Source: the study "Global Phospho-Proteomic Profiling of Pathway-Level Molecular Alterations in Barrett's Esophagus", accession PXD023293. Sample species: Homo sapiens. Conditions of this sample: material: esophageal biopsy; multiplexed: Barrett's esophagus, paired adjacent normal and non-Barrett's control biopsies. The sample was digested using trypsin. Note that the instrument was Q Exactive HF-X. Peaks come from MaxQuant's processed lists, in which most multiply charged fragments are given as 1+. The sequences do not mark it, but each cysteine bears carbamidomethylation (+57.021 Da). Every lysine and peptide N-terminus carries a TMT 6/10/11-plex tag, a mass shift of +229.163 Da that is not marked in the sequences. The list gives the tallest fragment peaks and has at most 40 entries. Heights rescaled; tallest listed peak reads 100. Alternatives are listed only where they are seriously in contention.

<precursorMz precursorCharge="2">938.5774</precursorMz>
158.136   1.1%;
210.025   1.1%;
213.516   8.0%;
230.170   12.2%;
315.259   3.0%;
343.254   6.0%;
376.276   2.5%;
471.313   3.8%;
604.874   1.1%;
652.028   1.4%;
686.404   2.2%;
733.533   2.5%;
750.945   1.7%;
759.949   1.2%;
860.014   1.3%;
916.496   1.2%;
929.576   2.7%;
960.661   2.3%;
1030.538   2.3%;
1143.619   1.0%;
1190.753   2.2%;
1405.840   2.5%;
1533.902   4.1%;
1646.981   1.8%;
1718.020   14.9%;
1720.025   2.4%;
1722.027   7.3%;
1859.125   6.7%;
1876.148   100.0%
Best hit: LQSQTENLKK, 0.99
Chemical formula: C74[13C]12H149N18[15N]3O24 | Theoretical neutral mass: 1875.1398 Da | Precursor error: +0.2 ppm | Cleavages seen: 7 of 9 | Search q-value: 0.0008 | Neutral mass: 1875.140 Da | Residues the ladder does not order: S3-Q4, T5-E6
Fragment assignments:
230.170	cleaved tag
315.259	a1
343.254	b1
376.276	y1
471.313	b2
686.404	b4
733.533	y2
750.945	b9^2
916.496	b6
929.576	parent-H2O^2
960.661	y4
1030.538	b7
1143.619	b8
1190.753	y6
1405.840	y8
1533.902	y9
1876.148	parent